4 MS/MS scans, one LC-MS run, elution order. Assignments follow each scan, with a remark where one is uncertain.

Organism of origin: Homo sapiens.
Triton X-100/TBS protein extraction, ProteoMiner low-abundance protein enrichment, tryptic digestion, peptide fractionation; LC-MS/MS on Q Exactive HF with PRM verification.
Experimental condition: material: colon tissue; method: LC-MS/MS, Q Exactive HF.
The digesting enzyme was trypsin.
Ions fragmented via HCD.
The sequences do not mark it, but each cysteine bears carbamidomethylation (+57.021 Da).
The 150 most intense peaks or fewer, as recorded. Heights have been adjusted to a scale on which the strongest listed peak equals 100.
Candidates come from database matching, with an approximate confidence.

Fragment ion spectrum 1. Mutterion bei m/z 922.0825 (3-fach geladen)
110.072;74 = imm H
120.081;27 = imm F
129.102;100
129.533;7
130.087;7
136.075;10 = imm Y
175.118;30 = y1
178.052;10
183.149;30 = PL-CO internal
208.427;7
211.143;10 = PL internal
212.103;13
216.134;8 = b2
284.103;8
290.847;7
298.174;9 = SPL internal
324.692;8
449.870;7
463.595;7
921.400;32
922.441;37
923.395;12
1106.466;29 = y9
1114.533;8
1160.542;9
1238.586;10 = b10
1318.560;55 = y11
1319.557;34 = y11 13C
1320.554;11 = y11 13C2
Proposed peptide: KSPLYDNCFLHAPDGQPLCTCDR [60%]; alternatively something else [40%]

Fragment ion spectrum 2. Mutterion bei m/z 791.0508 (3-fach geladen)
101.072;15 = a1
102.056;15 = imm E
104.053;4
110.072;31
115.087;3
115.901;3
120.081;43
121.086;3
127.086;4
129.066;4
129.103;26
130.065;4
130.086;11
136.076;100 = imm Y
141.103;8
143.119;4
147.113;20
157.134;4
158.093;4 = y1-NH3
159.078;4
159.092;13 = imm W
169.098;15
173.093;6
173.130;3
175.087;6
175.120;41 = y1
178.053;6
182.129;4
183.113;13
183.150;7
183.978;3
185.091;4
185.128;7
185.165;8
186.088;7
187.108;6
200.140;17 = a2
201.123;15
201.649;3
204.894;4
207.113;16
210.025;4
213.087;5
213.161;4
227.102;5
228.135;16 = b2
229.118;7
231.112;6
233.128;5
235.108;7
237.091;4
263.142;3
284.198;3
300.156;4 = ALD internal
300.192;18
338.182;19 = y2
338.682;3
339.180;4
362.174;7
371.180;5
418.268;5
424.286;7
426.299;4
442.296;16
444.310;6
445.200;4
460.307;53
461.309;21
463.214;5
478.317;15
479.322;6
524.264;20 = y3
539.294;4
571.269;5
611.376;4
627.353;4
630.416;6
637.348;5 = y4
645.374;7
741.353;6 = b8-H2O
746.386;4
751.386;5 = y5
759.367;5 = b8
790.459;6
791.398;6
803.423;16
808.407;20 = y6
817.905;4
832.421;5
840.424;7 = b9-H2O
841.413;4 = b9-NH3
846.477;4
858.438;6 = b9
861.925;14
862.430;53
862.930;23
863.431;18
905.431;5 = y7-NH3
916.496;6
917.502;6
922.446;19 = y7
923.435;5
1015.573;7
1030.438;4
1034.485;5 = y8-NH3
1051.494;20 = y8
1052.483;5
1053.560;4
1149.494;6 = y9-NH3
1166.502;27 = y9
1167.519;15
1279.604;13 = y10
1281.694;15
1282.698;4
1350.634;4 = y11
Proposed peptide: QVSAGQTSVYALDENGNLWYR [99%]
Modifications: none

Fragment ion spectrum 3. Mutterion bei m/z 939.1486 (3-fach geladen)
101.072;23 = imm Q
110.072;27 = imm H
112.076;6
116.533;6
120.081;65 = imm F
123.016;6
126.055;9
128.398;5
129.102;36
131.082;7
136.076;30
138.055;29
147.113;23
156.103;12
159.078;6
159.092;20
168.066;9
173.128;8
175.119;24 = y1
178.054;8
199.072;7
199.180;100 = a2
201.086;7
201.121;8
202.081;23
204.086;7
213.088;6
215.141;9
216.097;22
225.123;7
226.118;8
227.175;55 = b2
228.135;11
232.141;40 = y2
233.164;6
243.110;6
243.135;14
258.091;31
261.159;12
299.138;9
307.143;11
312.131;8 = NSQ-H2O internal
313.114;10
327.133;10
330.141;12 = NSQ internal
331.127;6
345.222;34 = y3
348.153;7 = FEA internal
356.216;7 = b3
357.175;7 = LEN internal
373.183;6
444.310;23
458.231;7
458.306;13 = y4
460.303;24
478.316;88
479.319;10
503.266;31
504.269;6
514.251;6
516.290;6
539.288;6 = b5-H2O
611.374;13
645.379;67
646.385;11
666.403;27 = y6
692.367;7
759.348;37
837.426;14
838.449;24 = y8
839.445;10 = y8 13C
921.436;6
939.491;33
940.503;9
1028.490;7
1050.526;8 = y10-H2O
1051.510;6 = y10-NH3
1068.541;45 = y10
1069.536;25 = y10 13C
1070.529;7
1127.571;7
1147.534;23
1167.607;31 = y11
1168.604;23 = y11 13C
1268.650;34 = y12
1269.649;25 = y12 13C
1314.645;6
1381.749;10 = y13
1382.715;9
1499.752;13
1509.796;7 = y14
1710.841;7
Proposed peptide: LLENSSFEAINSQLTVETGDAHIIGR picked at isotope +1 [90%]
Modifications: none

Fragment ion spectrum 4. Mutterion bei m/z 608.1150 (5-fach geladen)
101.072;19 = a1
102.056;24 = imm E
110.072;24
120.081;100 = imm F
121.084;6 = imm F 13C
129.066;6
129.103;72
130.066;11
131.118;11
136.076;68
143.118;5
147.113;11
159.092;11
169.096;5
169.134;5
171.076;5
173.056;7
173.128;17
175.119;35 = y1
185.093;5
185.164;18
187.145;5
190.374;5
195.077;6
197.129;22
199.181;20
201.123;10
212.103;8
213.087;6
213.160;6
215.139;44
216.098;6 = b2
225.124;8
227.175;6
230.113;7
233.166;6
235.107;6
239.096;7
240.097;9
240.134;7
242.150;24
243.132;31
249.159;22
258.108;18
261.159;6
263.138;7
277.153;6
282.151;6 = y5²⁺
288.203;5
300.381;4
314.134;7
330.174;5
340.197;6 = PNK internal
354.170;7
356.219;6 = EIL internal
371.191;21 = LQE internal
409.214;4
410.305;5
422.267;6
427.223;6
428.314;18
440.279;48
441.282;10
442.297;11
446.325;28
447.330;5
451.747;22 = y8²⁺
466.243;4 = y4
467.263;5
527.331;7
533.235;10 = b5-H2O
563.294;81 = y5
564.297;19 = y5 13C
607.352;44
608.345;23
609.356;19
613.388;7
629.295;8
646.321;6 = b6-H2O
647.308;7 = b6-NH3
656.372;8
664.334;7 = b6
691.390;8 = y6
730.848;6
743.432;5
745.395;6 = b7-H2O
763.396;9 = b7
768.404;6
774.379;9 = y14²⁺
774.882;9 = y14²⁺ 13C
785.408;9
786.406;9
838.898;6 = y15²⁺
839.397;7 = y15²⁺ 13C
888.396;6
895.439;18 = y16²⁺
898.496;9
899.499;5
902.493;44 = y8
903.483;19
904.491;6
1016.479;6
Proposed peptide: QSTSFLVLQEILESEEKGDPNKPSGFR picked at isotope +1 [90%]
Modifications: none